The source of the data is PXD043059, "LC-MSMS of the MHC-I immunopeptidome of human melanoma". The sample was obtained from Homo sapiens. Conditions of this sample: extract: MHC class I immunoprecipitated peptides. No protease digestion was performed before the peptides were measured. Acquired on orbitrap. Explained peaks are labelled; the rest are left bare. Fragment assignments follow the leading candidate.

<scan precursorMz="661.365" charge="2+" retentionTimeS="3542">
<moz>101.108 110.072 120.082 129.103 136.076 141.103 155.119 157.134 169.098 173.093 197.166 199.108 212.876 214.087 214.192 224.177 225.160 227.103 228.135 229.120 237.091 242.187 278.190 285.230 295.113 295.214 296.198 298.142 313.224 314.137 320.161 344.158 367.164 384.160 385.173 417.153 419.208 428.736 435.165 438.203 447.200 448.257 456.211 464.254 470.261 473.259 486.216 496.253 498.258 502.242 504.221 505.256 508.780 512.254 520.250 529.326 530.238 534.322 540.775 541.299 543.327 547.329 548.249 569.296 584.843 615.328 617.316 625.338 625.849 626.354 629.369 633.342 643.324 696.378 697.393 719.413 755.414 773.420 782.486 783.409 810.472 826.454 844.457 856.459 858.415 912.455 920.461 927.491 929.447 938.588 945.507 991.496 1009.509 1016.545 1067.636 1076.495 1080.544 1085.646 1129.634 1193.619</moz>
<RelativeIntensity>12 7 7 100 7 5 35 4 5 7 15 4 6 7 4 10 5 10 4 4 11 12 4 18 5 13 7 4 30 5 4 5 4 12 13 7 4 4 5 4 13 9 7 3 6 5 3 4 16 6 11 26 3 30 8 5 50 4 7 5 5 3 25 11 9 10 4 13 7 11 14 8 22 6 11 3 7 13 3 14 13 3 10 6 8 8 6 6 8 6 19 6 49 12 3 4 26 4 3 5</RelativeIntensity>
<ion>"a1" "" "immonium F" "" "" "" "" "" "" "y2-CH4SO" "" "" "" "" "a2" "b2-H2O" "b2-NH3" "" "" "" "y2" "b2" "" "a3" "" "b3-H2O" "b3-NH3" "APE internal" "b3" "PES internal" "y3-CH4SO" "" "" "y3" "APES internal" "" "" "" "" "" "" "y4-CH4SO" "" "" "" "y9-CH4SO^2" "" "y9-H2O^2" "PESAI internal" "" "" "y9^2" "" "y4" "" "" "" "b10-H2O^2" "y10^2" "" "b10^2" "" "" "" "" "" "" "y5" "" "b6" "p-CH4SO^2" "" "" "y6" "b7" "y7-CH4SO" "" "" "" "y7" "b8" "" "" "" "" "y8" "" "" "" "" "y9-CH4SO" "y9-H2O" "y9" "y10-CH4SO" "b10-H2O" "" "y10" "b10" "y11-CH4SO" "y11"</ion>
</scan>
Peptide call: KIAPESAIKFM(+15.99)A
Est. probability: 0.99
Chemical formula: C60H100N14O17S
Bonds covered: 10 of 11
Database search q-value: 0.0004
Measured neutral mass: 1320.715 Da